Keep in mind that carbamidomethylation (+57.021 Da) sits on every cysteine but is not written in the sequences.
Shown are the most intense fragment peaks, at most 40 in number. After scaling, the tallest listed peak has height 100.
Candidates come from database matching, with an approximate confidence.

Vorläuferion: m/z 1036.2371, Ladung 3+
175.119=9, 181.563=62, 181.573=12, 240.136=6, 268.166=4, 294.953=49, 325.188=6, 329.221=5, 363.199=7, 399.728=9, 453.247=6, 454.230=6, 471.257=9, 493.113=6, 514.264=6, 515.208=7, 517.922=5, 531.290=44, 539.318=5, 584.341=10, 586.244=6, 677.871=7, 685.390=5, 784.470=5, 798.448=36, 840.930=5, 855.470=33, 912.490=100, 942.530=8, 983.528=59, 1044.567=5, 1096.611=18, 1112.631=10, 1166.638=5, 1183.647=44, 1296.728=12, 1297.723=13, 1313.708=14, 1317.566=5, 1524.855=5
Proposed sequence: ISGVNLTSK[+42.0106]K[+42.0106]ANGLDDLLSLAGGPK[+42.0106]PASTR
ID confidence: good
Modifications: acetylation on K9, acetylation on K10 and acetylation on K25
Theoretical neutral mass: 3105.6670 Da
Mass error: +7.2 ppm
Bonds covered: 16 of 29
From protein: COPII coat assembly protein SEC16 (SEC16, P48415)
Measured neutral mass: 3105.689 Da
Order not shown by the fragments: I1-N5, S8-K9, A11-N12, L14-L17, L18-S19, P24-K25, P26-A27, S28-T29
Peak labels: y1 175.119, y3 363.199, y5 531.290, y7 798.448, y7²⁺ 399.728, y8 855.470, y9 912.490, y10 983.528, y11 1096.611, y13 1296.728, b5 471.257, b6 584.341, b7 685.390, b9 942.530, b10 1112.631, b12 1297.723, b13²⁺ 677.871, y5-NH3 514.264, b3-H2O 240.136, b5-H2O 453.247, b5-NH3 454.230, b11-NH3 1166.638, b16-NH3²⁺ 840.930, internal PK[+42.0106] 268.166, internal GPK[+42.0106] 325.188

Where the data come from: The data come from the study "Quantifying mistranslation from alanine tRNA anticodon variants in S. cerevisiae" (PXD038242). Organism(s): Saccharomyces cerevisiae. Bead-beating lysis, reduction/alkylation, LysC digestion (or Sulfo-NHS acetylation plus trypsin for Lys variants), C18 stage-tip desalting; C18 nanoLC 95-min gradient, Orbitrap Eclipse data-dependent HCD MS/MS. Recorded for this sample: material: cells; medium: medium lacking leucine and uracil. The proteins were cleaved with trypsin. The spectra come from Orbitrap Eclipse, and fragmentation was by HCD.